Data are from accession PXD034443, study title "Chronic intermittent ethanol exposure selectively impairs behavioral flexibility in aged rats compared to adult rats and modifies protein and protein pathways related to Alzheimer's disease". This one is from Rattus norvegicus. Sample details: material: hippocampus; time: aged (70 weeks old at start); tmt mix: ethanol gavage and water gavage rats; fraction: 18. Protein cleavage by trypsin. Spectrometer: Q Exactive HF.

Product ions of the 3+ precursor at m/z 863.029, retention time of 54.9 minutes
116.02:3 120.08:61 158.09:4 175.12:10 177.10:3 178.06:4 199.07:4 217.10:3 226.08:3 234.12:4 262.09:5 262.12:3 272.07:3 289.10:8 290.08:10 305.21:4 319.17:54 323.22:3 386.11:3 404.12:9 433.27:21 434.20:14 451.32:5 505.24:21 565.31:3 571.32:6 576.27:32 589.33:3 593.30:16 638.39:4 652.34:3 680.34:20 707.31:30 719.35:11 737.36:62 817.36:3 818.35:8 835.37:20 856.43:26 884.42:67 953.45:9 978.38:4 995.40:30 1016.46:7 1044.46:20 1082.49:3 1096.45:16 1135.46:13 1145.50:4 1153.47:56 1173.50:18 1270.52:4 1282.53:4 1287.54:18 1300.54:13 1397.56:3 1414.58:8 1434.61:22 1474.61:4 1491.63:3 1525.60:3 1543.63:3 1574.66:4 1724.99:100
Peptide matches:
1) [TMTpro]-QC[Carbamidomethyl]SGFC[Carbamidomethyl]ENFGTC[Carbamidomethyl]QMAADGSR	very high
Modifications: a TMTpro tag on the N-terminus, carbamidomethylation on C2, carbamidomethylation on C6 and carbamidomethylation on C12 | Formula: C97[13C]7H160N30[15N]2O37S4 | Intensity explained: 84% | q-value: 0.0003 | Protein: Prolow-density lipoprotein receptor-related protein 1 (Lrp1, G3V928) | Protein positions: 4308-4327 | Residues the ladder does not order: G18-S19
Assigned peaks:
120.08 → imm. F
158.09 → y1-NH3
175.12 → y1
234.12 → internal NF-CO
262.09 → internal TC[Carbamidomethyl]
262.12 → internal NF
272.07 → internal C[Carbamidomethyl]E-H2O
289.10 → internal C[Carbamidomethyl]Q
290.08 → internal C[Carbamidomethyl]E
305.21 → whole tag
319.17 → y3
386.11 → internal C[Carbamidomethyl]EN-H2O
404.12 → internal C[Carbamidomethyl]EN
433.27 → b1
434.20 → y4
505.24 → y5
565.31 → a2
576.27 → y6
593.30 → b2
652.34 → a3
680.34 → b3
707.31 → y7
719.35 → b4-H2O
737.36 → b4
817.36 → y8-H2O
818.35 → y8-NH3
835.37 → y8
856.43 → a5
884.42 → b5
978.38 → y9-NH3
995.40 → y9
1016.46 → a6
1044.46 → b6
1096.45 → y10
1135.46 → y11-H2O
1145.50 → a7
1153.47 → y11
1173.50 → b7
1270.52 → b8-NH3
1282.53 → y12-H2O
1287.54 → b8
1300.54 → y12
1397.56 → y13-NH3
1414.58 → y13
1434.61 → b9
1474.61 → b10-NH3
1491.63 → b10
1525.60 → y14-H2O
1543.63 → y14
1574.66 → b11-H2O